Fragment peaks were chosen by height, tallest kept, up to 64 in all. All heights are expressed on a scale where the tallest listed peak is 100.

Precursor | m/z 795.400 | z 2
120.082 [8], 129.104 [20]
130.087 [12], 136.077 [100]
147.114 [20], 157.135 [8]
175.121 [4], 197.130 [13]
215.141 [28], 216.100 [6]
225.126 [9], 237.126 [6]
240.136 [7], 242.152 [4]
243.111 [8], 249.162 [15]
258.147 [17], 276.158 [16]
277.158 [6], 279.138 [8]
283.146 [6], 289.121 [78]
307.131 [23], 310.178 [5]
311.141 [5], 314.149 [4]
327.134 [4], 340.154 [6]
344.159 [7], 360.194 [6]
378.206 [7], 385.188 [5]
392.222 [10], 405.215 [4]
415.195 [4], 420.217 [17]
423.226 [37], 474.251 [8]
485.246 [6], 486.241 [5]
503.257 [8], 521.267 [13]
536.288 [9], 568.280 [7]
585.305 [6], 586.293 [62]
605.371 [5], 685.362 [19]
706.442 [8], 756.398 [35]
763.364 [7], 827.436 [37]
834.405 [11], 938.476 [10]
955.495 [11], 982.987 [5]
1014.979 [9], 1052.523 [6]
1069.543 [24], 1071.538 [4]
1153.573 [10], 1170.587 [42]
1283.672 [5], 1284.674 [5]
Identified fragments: 120.082 imm. F | 129.104 y1-18 | 130.087 y1-17 | 136.077 imm. Y | 147.114 y1 | 197.130 int(IT-18) | 215.141 int(IT) | 216.100 int(TN) | 242.152 int(AAV) | 243.111 int(NQ) | 249.162 int(YI-28) | 258.147 y2-18 | 276.158 y2 | 277.158 int(YI) | 279.138 a2 | 283.146 int(YF-28) | 289.121 b2-18 | 307.131 b2 | 311.141 int(YF) | 314.149 int(NQA) | 344.159 int(TNQ) | 360.194 int(YIT-18) | 378.206 int(YIT) | 385.188 int(NQAA) | 392.222 a3 | 405.215 y3-18 | 415.195 int(TNQA) | 420.217 b3 | 423.226 y3 | 503.257 b4-18 | 521.267 b4 | 568.280 y4-18 | 586.293 y4 | 685.362 y5 | 756.398 y6 | 763.364 b6 | 827.436 y7 | 834.405 b7 | 938.476 y8-17 | 955.495 y8 | 1052.523 y9-17 | 1069.543 y9 | 1153.573 y10-17 | 1170.587 y10 | 1283.672 y11 | 1284.674 y11 13C
Putative IDs:
1) [Acetyl]-TYITNQAAVYFEK - 99%
PTMs: acetylation on the N-terminus
Molecular formula: C74H108N16O23
Explained intensity: 87%
Protein match: Stress-induced-phosphoprotein 1 (STIP1, P31948)
Residues: 260-272
Species: Homo sapiens

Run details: This sample is of Homo sapiens origin. Ions fragmented via HCD.